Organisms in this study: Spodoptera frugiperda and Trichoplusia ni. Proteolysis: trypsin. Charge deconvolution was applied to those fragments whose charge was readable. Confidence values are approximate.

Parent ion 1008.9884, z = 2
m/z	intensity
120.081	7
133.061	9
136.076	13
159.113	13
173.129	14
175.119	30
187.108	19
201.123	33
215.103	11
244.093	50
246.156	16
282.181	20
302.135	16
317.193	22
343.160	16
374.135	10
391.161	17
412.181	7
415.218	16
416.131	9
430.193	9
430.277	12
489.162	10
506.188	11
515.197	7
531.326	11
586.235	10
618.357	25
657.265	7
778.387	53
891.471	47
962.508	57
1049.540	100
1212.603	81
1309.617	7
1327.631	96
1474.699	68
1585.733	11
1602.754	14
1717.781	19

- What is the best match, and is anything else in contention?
  LSVDQFDYSALC[Carbamidomethyl]STLAAR
Posterior probability: 99%

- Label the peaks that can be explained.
  120.081,Imm-F
136.076,Imm-Y
159.113,int SV-CO
173.129,a2
175.119,y1
187.108,int SV
201.123,b2
215.103,int VD
244.093,int DQ
246.156,y2
282.181,b3-H2O
302.135,int SVD
317.193,y3
343.160,int VDQ
391.161,int DQF
415.218,b4
430.193,int SVDQ
430.277,y4
506.188,int DQFD
531.326,y5
618.357,y6
778.387,y7
891.471,y8
962.508,y9
1049.540,y10
1212.603,y11
1309.617,y12-H2O
1327.631,y12
1474.699,y13
1585.733,y14-NH3
1602.754,y14
1717.781,y15

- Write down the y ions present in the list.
  y1, y2, y3, y4, y5, y6, y7, y8, y9, y10, y11, y12, y13, y14 and y15.

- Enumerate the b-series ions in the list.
  b2 and b4.